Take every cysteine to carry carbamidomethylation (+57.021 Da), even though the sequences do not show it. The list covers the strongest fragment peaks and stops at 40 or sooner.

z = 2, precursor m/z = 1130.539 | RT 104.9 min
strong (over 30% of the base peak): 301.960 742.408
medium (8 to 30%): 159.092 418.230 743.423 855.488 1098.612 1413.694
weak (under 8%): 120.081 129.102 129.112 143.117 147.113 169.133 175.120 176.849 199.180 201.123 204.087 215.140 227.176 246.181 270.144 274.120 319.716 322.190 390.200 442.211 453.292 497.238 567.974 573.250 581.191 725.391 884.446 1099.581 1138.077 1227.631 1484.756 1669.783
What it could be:
- VSWSMANAGEEGWIPNIGDVK (90%)
Elemental formula: C100H150N26O32S
Monoisotopic mass: 2259.0630 Da
Cleavages seen: 9 of 20
Precursor neutral mass: 2259.063 Da
Fragment annotation: y1 (147.113) | y2 (246.181) | y4 (418.230) | y7 (742.408) | y8 (855.488) | y10 (1098.612) | y11 (1227.631) | y13 (1413.694) | y14 (1484.756) | y1-H2O (129.102) | y7-NH3 (725.391) | b4-H2O (442.211) | b5-H2O (573.250) | int SW (274.120) | int PNIGD (497.238) | immonium W (159.092)

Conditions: Material from Arabidopsis thaliana was analysed. Sample details: strain: Columbia-0; genotype: wild type. Digested with trypsin. The mass spectrometer used was Q Exactive HF, with HCD as the fragmentation method.